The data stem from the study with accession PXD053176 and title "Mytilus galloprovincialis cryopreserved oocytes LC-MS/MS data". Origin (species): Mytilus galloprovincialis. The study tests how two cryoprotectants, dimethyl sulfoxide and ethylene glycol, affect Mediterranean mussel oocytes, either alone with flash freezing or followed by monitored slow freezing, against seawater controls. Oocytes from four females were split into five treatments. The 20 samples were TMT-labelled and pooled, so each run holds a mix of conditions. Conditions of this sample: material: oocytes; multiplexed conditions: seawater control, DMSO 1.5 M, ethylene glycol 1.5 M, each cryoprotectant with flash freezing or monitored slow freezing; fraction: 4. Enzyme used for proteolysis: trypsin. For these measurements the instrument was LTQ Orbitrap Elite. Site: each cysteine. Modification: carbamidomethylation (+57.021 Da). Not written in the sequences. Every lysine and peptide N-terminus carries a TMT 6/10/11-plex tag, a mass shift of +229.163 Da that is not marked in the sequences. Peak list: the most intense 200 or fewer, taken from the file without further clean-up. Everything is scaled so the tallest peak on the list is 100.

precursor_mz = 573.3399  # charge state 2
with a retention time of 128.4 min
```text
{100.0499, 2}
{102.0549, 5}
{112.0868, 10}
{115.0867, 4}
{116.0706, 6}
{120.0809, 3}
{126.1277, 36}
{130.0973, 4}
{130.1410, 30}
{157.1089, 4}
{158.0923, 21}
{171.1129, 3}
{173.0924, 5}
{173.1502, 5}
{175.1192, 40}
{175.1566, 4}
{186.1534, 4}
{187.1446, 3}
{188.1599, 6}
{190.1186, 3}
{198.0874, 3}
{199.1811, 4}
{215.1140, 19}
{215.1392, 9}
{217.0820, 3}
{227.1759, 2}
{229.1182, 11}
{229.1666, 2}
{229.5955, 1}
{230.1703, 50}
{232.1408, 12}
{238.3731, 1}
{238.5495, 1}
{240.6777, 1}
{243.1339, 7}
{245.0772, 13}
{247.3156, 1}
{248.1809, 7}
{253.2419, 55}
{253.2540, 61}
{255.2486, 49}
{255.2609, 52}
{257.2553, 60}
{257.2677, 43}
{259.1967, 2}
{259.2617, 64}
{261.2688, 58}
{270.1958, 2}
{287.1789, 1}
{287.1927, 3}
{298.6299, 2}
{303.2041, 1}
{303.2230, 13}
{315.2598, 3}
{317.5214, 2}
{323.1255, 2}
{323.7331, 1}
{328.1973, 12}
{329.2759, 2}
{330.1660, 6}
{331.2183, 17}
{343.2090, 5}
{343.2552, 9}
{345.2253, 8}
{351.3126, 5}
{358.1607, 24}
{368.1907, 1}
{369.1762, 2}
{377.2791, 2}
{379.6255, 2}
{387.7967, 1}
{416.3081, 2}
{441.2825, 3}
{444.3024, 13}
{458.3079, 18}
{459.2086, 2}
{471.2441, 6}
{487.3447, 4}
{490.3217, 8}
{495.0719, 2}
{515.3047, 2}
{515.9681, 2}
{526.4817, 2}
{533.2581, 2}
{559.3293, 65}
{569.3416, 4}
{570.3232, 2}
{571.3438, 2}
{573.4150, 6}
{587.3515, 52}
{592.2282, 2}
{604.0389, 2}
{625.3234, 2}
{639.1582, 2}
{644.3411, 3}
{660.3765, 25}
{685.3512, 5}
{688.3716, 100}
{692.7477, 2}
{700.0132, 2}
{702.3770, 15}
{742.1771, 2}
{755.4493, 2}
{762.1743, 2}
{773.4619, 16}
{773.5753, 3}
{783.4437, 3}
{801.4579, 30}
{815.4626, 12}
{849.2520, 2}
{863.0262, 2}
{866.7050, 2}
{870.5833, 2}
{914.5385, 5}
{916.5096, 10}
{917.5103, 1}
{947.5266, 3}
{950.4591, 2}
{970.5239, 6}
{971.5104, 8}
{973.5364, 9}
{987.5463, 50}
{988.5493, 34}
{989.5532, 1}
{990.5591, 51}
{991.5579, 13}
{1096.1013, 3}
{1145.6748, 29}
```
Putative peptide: TLDELLGR (prob. 99%)
Formula: C47[13C]4H89N12[15N]O16
Theoretical neutral mass: 1144.6655 Da
Bond coverage: 7 of 7
Residues whose order the peaks leave open: none
Annotated peaks: 175.1192 is y1, 232.1408 is y2, 345.2253 is y3, 458.3079 is y4, 587.3515 is y5, 702.3770 is y6, 815.4626 is y7, 331.2183 is b1, 444.3024 is b2, 559.3293 is b3, 688.3716 is b4, 801.4579 is b5, 914.5385 is b6, 157.1089 is y1-H2O, 158.0923 is y1-NH3, 215.1140 is y2-NH3, 328.1973 is y3-NH3, 441.2825 is y4-NH3, 569.3416 is y5-H2O, 570.3232 is y5-NH3, 685.3512 is y6-NH3, 783.4437 is b5-H2O, 303.2230 is a1, 416.3081 is a2, 660.3765 is a4, 773.4619 is a5, 1145.6748 is prec, 358.1607 is int LDE, 471.2441 is int LDEL, 102.0549 is immonium E, 112.0868 is immonium R-NH3, 230.1703 is whole tag, 126.1277 is tag reporter, 130.1410 is tag reporter